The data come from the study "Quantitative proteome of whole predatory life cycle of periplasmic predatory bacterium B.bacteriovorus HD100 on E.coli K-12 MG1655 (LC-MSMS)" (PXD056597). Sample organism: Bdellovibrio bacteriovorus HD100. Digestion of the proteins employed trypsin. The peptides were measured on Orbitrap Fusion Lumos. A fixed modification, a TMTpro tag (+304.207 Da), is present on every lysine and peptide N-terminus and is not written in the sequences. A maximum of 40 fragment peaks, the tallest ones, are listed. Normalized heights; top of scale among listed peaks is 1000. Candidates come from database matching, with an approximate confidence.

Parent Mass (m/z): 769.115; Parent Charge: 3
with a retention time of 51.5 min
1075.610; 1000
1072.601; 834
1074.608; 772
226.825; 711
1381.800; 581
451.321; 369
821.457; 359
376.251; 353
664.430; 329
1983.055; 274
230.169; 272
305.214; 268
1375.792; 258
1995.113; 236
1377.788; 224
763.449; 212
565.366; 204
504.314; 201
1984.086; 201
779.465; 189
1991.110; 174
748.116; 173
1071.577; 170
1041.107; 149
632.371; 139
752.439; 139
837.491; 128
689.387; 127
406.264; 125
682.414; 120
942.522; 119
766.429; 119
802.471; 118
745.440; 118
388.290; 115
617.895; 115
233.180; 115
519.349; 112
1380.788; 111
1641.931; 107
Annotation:
ion	m/z
y1	451.321
y2	565.366
y3	664.430
y4	779.465
y5	942.522
y6	1071.577
y7²⁺	752.439
y9²⁺	837.491
b1	376.251
b2	504.314
b3	632.371
b4	689.387
b5	802.471
b6²⁺	617.895
b7²⁺	682.414
b9	1641.931
b9²⁺	821.457
precursor-NH3³⁺	763.449
tag ion	305.214
First choice: AQQGIKEYDVNK (firm)
Elemental formula: C84[13C]21H172N20[15N]6O30 | Monoisotopic mass: 2304.3259 Da | Share of listed intensity explained: 36% | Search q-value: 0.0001 | Observed mass: 2304.323 Da | Residues whose order the peaks leave open: none